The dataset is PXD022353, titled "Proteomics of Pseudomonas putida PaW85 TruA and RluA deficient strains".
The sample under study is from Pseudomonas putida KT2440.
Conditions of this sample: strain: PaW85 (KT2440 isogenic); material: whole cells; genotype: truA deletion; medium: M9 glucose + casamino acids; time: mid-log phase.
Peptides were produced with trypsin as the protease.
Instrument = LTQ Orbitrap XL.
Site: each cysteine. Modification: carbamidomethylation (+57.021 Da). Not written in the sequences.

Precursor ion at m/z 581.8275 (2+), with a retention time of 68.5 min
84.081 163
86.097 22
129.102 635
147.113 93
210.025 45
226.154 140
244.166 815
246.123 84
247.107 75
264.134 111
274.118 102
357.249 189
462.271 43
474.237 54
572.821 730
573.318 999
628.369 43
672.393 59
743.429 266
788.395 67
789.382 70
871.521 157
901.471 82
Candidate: QYKAVTDLPK [almost certain]
Modified residues: none
Mass error: +0.9 ppm
Cleavages seen: 7 of 9
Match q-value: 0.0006
Protein: Small ribosomal subunit protein uS8 (rpsH, Q88QM1)
Position in protein: 85-94
Species: Pseudomonas putida
Neutral mass: 1161.640 Da
Residues the ladder does not order: Q1-Y2, T6-D7
Peak labels:
147.113  y1
244.166  y2
357.249  y3
573.318  y5
672.393  y6
743.429  y7
871.521  y8
129.102  y1-H2O
226.154  y2-H2O
274.118  b2-H2O
474.237  b4-NH3
788.395  b7-H2O
789.382  b7-NH3
901.471  b8-H2O
264.134  a2
572.821  precursor-H2O++
462.271  internal-YKAV
84.081  Imm-K-NH3
86.097  Imm-L/I